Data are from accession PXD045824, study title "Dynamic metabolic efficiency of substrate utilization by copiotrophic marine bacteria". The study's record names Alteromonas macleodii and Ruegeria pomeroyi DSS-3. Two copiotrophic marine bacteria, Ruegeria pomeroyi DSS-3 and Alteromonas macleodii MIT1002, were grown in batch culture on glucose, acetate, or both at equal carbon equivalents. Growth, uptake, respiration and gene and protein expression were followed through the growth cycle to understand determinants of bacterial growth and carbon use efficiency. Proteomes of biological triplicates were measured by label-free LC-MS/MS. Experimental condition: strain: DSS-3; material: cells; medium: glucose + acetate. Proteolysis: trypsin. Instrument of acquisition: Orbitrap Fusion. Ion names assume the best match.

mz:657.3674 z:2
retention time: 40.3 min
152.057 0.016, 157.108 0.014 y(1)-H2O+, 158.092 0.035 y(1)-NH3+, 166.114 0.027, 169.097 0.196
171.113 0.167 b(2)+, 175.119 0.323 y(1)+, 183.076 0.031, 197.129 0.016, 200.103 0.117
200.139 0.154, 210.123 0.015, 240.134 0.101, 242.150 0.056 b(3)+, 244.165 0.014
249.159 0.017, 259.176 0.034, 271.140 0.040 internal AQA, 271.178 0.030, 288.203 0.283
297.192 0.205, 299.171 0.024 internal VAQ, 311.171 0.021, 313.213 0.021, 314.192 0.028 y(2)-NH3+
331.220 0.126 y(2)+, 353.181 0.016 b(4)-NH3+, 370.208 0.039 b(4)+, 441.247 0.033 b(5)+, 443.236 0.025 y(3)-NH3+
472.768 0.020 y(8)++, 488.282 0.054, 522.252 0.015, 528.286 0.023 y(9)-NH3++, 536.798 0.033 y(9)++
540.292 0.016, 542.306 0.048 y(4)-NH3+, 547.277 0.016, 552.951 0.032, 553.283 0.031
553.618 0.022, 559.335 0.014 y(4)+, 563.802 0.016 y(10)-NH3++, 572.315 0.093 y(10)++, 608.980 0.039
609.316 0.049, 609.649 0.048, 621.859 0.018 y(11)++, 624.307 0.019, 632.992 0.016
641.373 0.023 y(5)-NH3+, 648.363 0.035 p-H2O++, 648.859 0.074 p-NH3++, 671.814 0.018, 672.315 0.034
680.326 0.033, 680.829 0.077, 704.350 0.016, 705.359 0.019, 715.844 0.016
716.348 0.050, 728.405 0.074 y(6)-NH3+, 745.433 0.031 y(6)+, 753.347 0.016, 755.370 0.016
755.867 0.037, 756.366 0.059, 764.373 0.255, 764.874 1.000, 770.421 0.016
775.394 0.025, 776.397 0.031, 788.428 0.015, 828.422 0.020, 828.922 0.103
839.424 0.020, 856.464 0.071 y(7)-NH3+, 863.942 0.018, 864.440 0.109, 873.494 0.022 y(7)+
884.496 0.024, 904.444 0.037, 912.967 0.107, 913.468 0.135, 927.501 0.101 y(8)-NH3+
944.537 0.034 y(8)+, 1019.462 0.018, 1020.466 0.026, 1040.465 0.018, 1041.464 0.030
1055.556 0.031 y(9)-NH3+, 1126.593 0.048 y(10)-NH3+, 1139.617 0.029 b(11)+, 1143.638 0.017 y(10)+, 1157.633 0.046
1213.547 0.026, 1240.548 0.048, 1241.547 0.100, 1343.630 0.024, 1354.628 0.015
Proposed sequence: AVAQAQSVVERR
Probability correct: 99%
Modifications: none
Error: -0.7 ppm
Cleavages seen: 9 of 11
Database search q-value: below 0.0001
Source protein: Beta sliding clamp (dnaN, Q5LWV3)
Position in protein: 13-24
Protein's organism: Ruegeria pomeroyi
Residues whose order the peaks leave open: S7-V8, V9-E10
Probable co-eluting peptide: AAPAKPAPSRDEASEAEIR/3 at m/z 656.00, with b(3)+ at 240.134, y(2)+ at 288.203, b(4)+ at 311.171, y(4)+ at 488.282, y(7)+ at 775.394, y(8)+ at 904.444, y(9)+ at 1019.462